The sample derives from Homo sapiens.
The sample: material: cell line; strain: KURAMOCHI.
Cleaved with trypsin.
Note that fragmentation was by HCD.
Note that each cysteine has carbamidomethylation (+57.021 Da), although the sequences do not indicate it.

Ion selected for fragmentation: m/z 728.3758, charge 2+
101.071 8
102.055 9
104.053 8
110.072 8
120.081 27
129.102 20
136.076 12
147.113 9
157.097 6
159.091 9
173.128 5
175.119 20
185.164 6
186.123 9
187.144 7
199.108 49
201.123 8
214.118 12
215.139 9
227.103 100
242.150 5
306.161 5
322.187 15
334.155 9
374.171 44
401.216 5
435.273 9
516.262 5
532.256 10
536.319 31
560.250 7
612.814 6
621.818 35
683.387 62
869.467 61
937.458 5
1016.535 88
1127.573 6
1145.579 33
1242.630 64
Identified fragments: 175.119 = y1, 322.187 = y2, 435.273 = y3, 536.319 = y4, 683.387 = y5, 869.467 = y6, 1016.535 = y7, 1145.579 = y8, 1242.630 = y9, 621.818 = y9^2, 214.118 = b2, 1127.573 = y8-H2O, 612.814 = y9-H2O^2, 186.123 = a2, 187.144 = internal-TI-CO, 199.108 = internal-PE-CO, 215.139 = internal-TI, 227.103 = internal-PE, 306.161 = internal-FW-CO, 334.155 = internal-FW, 374.171 = internal-PEF, 560.250 = internal-PEFW, 102.055 = imm. E, 120.081 = imm. F, 159.091 = imm. W
Best match: (+43.01)-GIPEFWFTIFR - confident
Theoretical neutral mass: 1454.7347 Da; Precursor error: +1.6 ppm; Protein: Nucleosome assembly protein 1-like 4 (NAP1L4, Q99733); Taxon: Homo sapiens; Precursor neutral mass: 1454.737 Da; Order not shown by the fragments: G1-I2